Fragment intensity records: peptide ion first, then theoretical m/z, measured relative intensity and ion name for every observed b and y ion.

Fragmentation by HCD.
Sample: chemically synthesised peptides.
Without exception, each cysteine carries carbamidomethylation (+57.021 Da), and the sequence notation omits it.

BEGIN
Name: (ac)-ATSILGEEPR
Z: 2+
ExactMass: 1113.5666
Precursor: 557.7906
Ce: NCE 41
mass/charge & RA & assignment \\
175.119 & 35 & y1 \\
215.103 & 12 & b2 \\
272.172 & 100 & y2 \\
302.135 & 17 & b3 \\
401.214 & 15 & y3 \\
415.219 & 4 & b4 \\
530.257 & 4 & y4 \\
587.278 & 70 & y5 \\
700.362 & 69 & y6 \\
813.446 & 11 & y7 \\
900.479 & 6 & y8 \\
END

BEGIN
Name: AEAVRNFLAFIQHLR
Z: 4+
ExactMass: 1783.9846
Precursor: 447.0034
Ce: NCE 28
mass/charge & RA & assignment \\
175.119 & 13 & y1 \\
201.087 & 46 & b2 \\
213.135 & 6 & y3 2+ \\
272.124 & 4 & b3 \\
277.164 & 5 & y4 2+ \\
288.203 & 13 & y2 \\
333.706 & 20 & y5 2+ \\
394.706 & 2 & b7 2+ \\
407.240 & 33 & y6 2+ \\
425.262 & 48 & y3 \\
442.759 & 32 & y7 2+ \\
451.248 & 3 & b8 2+ \\
472.274 & 4 & y11 3+ \\
499.301 & 6 & y8 2+ \\
505.297 & 12 & y12 3+ \\
528.976 & 65 & y13 3+ \\
553.320 & 100 & y4 \\
571.990 & 17 & y14 3+ \\
641.337 & 6 & b6 \\
666.405 & 56 & y5 \\
707.907 & 2 & y11 2+ \\
749.402 & 2 & b13 2+ \\
757.441 & 2 & y12 2+ \\
788.405 & 8 & b7 \\
813.473 & 42 & y6 \\
884.510 & 39 & y7 \\
901.489 & 13 & b8 \\
972.526 & 2 & b9 \\
997.594 & 2 & y8 \\
END

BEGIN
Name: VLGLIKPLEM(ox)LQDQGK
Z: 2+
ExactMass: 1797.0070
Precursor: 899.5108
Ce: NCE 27
mass/charge & RA & assignment \\
147.113 & 4 & y1 \\
204.134 & 14 & y2 \\
213.160 & 12 & b2 \\
270.181 & 34 & b3 \\
332.193 & 23 & y3 \\
383.265 & 77 & b4 \\
447.220 & 13 & y4 \\
496.349 & 42 & b5 \\
575.278 & 5 & y5 \\
587.792 & 5 & y10 2+ \\
624.444 & 10 & b6 \\
651.840 & 22 & y11 2+ \\
676.405 & 2 & b12 2+ \\
688.362 & 6 & y6 \\
708.382 & 8 & y12 2+ \\
721.497 & 1 & b7 \\
733.918 & 1 & b13 2+ \\
764.924 & 5 & y13 2+ \\
793.435 & 21 & y14 2+ \\
826.458 & 3 & b15 2+ \\
834.581 & 3 & b8 \\
835.398 & 6 & y7 \\
849.977 & 7 & y15 2+ \\
963.624 & 6 & b9 \\
964.440 & 4 & y8 \\
1077.525 & 3 & y9 \\
1174.577 & 100 & y10 \\
1223.743 & 2 & b11 \\
1302.672 & 30 & y11 \\
1351.802 & 9 & b12 \\
1415.756 & 10 & y12 \\
1466.829 & 10 & b13 \\
1585.862 & 4 & y14 \\
1594.887 & 3 & b14 \\
1651.909 & 1 & b15 \\
END